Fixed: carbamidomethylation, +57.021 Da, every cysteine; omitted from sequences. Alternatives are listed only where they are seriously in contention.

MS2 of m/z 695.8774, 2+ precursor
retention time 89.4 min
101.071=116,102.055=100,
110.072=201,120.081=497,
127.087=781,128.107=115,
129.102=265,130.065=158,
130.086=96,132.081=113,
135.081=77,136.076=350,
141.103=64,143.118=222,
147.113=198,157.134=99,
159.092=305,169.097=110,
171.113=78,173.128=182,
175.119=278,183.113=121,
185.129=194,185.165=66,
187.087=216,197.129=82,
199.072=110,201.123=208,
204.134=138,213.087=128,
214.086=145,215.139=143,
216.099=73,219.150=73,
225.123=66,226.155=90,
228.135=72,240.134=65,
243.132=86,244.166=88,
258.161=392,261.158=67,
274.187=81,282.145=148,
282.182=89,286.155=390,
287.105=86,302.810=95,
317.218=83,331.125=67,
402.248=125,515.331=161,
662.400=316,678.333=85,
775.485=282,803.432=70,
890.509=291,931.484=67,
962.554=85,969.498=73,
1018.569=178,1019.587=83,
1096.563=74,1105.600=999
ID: VWSQDLFLQVR, very strong
Chemical formula: C65H99N17O17; Precursor error: -0.2 ppm; Explained intensity: 41%; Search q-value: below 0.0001; Protein's organism: Mus musculus; Precursor neutral mass: 1389.740 Da
Peaks accounted for:
101.071=116 imm(Q),102.055=100 n/a,
110.072=201 n/a,120.081=497 imm(F),
127.087=781 n/a,128.107=115 n/a,
129.102=265 n/a,130.065=158 n/a,
130.086=96 n/a,132.081=113 n/a,
135.081=77 n/a,136.076=350 n/a,
141.103=64 n/a,143.118=222 n/a,
147.113=198 n/a,157.134=99 n/a,
159.092=305 imm(W),169.097=110 n/a,
171.113=78 n/a,173.128=182 n/a,
175.119=278 y1,183.113=121 n/a,
185.129=194 n/a,185.165=66 n/a,
187.087=216 n/a,197.129=82 n/a,
199.072=110 n/a,201.123=208 n/a,
204.134=138 n/a,213.087=128 n/a,
214.086=145 n/a,215.139=143 n/a,
216.099=73 n/a,219.150=73 n/a,
225.123=66 n/a,226.155=90 n/a,
228.135=72 n/a,240.134=65 n/a,
243.132=86 n/a,244.166=88 n/a,
258.161=392 a2,261.158=67 n/a,
274.187=81 y2,282.145=148 n/a,
282.182=89 n/a,286.155=390 b2,
287.105=86 n/a,302.810=95 n/a,
317.218=83 n/a,331.125=67 internal SQD,
402.248=125 y3,515.331=161 y4,
662.400=316 y5,678.333=85 n/a,
775.485=282 y6,803.432=70 n/a,
890.509=291 y7,931.484=67 n/a,
962.554=85 n/a,969.498=73 n/a,
1018.569=178 y8,1019.587=83 n/a,
1096.563=74 n/a,1105.600=999 y9

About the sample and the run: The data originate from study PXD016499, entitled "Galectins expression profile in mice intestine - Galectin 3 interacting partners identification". Species: Mus musculus. Experimental condition: strain: C57BL/6; material: jejunum enterocytes. The digesting enzyme was trypsin. Fragmentation was done with HCD.